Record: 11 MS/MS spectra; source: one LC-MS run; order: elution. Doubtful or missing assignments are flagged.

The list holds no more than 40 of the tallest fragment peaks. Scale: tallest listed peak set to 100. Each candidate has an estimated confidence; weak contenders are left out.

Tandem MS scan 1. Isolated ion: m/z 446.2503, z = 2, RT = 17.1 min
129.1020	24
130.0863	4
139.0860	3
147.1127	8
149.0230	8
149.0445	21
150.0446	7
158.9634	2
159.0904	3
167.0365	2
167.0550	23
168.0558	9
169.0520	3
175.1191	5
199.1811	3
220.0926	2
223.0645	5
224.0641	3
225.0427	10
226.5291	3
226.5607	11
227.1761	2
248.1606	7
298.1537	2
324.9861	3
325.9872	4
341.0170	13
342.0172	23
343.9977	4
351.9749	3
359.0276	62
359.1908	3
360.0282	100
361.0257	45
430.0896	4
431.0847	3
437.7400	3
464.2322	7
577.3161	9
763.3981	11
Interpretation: KWLSETK
P(correct): 0.90
Not ruled out: none
Theoretical neutral mass: 890.4862 Da; Precursor error: -0.1 ppm; Share of listed intensity explained: 17%; Bonds covered: 5 of 6
Labelled peaks: 129.1020 = y1-H2O, 130.0863 = y1-NH3, 147.1127 = y1, 159.0904 = immonium W, 248.1606 = y2, 298.1537 = b2-NH3, 359.1908 = y3-H2O, 437.7400 = p-NH3++, 464.2322 = y4, 577.3161 = y5, 763.3981 = y6

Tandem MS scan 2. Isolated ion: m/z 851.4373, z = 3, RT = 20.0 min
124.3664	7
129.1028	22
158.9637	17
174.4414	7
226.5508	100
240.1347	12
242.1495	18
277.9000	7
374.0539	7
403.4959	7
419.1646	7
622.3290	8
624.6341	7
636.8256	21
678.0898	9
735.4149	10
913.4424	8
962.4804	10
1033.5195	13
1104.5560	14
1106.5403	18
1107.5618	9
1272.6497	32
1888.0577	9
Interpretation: LGAVSGHLGGESSKPAAAAAEEKSEAK
P(correct): 0.90
Not ruled out: none
Theoretical neutral mass: 2551.2878 Da; Precursor error: +0.9 ppm; Share of listed intensity explained: 47%; Bonds covered: 8 of 26
Labelled peaks: 129.1028 = y1-H2O, 240.1347 = internal PAA, 242.1495 = b3, 622.3290 = b7, 636.8256 = y13++, 735.4149 = b8, 962.4804 = y9, 1033.5195 = y10, 1104.5560 = y11, 1106.5403 = y23++, 1272.6497 = y13

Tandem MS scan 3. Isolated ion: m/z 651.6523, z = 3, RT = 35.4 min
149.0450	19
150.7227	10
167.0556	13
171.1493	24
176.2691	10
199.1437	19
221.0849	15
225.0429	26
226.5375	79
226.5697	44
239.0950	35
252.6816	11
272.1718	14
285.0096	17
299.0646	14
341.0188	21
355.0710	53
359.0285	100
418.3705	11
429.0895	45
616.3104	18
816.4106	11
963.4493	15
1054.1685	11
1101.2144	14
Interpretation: VVVTSSC[Carbamidomethyl]ASVM[Oxidation]TVQSEPR
P(correct): 0.90
Not ruled out: none
Theoretical neutral mass: 1951.9343 Da; Precursor error: +0.4 ppm; Share of listed intensity explained: 16%; Bonds covered: 5 of 17
Labelled peaks: 171.1493 = a2, 199.1437 = b2, 272.1718 = y2, 616.3104 = y5, 816.4106 = y7, 963.4493 = y8

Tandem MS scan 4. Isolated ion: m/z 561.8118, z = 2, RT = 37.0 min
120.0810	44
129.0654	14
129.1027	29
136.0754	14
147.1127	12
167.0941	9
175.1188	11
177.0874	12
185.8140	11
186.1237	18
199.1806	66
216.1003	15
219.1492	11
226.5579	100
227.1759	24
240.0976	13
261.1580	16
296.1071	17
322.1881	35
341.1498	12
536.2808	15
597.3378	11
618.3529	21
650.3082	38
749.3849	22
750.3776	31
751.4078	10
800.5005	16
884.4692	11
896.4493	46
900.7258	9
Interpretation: IIFVSSGSANK
P(correct): 0.99
Not ruled out: none
Theoretical neutral mass: 1121.6081 Da; Precursor error: +0.9 ppm; Share of listed intensity explained: 44%; Bonds covered: 5 of 10
Labelled peaks: 120.0810 = immonium F, 129.1027 = y1-H2O, 147.1127 = y1, 199.1806 = a2, 216.1003 = internal GSA, 227.1759 = b2, 261.1580 = y2, 650.3082 = y7, 749.3849 = y8, 896.4493 = y9

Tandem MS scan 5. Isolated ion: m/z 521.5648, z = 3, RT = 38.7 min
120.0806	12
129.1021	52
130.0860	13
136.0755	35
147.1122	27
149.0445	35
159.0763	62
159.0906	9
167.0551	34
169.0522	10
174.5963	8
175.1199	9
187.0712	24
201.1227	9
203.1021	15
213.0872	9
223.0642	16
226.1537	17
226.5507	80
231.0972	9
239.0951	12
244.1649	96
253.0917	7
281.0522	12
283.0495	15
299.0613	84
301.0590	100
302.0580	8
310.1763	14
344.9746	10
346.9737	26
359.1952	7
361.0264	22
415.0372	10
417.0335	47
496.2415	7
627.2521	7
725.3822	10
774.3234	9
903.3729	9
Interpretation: DATEEFNM[Oxidation]LHDPK
P(correct): 0.90
Not ruled out: none
Theoretical neutral mass: 1561.6719 Da; Precursor error: +0.4 ppm; Share of listed intensity explained: 31%; Bonds covered: 4 of 12
Labelled peaks: 120.0806 = immonium F, 129.1021 = y1-H2O, 130.0860 = y1-NH3, 147.1122 = y1, 159.0763 = a2, 187.0712 = b2, 226.1537 = y2-H2O, 244.1649 = y2, 359.1952 = y3

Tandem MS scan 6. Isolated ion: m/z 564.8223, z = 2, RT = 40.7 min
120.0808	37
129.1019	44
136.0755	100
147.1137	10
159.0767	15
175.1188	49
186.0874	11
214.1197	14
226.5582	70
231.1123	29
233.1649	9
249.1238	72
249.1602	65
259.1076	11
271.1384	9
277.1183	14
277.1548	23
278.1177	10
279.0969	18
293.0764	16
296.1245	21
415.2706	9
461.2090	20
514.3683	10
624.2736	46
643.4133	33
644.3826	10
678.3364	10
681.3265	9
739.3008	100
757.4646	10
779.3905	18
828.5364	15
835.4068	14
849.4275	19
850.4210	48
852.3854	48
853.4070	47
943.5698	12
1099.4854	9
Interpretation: GQSVLATPSIR
P(correct): 0.90
Not ruled out: none
Theoretical neutral mass: 1127.6299 Da; Precursor error: +0.2 ppm; Share of listed intensity explained: 8%; Bonds covered: 4 of 10
Labelled peaks: 175.1188 = y1, 186.0874 = b2, 644.3826 = y6, 757.4646 = y7, 943.5698 = y9

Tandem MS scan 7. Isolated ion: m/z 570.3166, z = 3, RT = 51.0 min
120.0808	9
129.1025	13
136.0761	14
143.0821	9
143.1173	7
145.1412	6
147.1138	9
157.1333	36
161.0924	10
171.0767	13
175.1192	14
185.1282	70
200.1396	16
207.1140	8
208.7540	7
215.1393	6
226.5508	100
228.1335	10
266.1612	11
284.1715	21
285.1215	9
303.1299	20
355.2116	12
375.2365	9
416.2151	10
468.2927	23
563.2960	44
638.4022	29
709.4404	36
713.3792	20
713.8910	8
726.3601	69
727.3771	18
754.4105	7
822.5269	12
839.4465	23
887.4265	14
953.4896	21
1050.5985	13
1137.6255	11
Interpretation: IAVGGSSSGGNLAAVLAHK
P(correct): 0.99
Not ruled out: none
Theoretical neutral mass: 1707.9268 Da; Precursor error: +0.7 ppm; Share of listed intensity explained: 43%; Bonds covered: 11 of 18
Labelled peaks: 129.1025 = y1-H2O, 147.1138 = y1, 157.1333 = a2, 185.1282 = b2, 228.1335 = internal AVG, 266.1612 = y2-H2O, 284.1715 = y2, 355.2116 = y3, 468.2927 = y4, 638.4022 = y6, 709.4404 = y7, 713.3792 = y16++, 754.4105 = y17-NH3++, 822.5269 = y8, 887.4265 = b11, 1050.5985 = y11, 1137.6255 = y12
Probable co-eluting peptide: STNLYGMSLR, charge 2, m/z 571.29; its peaks: 175.1192 = y1, 303.1299 = b3, 375.2365 = y3, 416.2151 = b4, 563.2960 = y5, 726.3601 = y6, 839.4465 = y7, 953.4896 = y8

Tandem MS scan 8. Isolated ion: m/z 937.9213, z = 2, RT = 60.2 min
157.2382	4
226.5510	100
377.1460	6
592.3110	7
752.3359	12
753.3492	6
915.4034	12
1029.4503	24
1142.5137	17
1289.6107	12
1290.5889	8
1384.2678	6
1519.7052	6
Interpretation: IDQNDFLNYC[Carbamidomethyl]QTSTR
P(correct): 0.90
Not ruled out: none
Theoretical neutral mass: 1873.8265 Da; Precursor error: +0.8 ppm; Share of listed intensity explained: 41%; Bonds covered: 6 of 14
Labelled peaks: 377.1460 = internal NDF, 592.3110 = y5, 752.3359 = y6, 915.4034 = y7, 1029.4503 = y8, 1142.5137 = y9, 1289.6107 = y10

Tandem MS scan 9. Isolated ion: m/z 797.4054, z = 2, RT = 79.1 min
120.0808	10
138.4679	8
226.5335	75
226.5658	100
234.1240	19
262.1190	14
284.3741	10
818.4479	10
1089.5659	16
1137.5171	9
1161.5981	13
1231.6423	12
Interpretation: NFTAAEAASWGLISR
P(correct): 0.90
Not ruled out: none
Theoretical neutral mass: 1592.7947 Da; Precursor error: +1.0 ppm; Share of listed intensity explained: 27%; Bonds covered: 4 of 14
Labelled peaks: 120.0808 = immonium F, 234.1240 = a2, 262.1190 = b2, 818.4479 = y7, 1089.5659 = y10, 1231.6423 = y12

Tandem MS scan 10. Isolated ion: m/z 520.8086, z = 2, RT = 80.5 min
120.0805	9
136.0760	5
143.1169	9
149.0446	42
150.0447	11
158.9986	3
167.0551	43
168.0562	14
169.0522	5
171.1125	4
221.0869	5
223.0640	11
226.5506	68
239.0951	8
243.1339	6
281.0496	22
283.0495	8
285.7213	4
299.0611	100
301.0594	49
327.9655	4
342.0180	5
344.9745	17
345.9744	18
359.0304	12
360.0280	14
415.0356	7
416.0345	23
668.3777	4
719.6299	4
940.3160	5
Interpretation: AVQVNVGLQL
P(correct): 0.60
Not ruled out: none
Labelled peaks: 143.1169 = a2, 171.1125 = b2, 243.1339 = y2-NH3, 668.3777 = b7

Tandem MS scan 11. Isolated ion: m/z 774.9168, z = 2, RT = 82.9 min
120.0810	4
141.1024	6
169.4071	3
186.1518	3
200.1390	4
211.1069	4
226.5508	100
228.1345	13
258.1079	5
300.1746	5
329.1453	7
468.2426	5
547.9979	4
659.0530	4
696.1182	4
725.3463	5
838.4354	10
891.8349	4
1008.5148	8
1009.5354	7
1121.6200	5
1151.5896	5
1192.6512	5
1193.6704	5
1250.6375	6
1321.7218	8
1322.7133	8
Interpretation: VQEALAVLQEFSSK
P(correct): 0.90
Not ruled out: none
Theoretical neutral mass: 1547.8195 Da; Precursor error: -0.3 ppm; Share of listed intensity explained: 28%; Bonds covered: 6 of 13
Labelled peaks: 120.0810 = immonium F, 200.1390 = a2, 211.1069 = b2-NH3, 228.1345 = b2, 329.1453 = internal QEA, 468.2426 = y4, 725.3463 = y6, 838.4354 = y7, 1121.6200 = y10, 1192.6512 = y11, 1321.7218 = y12

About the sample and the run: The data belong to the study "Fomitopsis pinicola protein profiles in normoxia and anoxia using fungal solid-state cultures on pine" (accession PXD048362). Species of origin: Fomitopsis pinicola. Enzymatic digestion was performed using trypsin. The instrument was Orbitrap Exploris 480.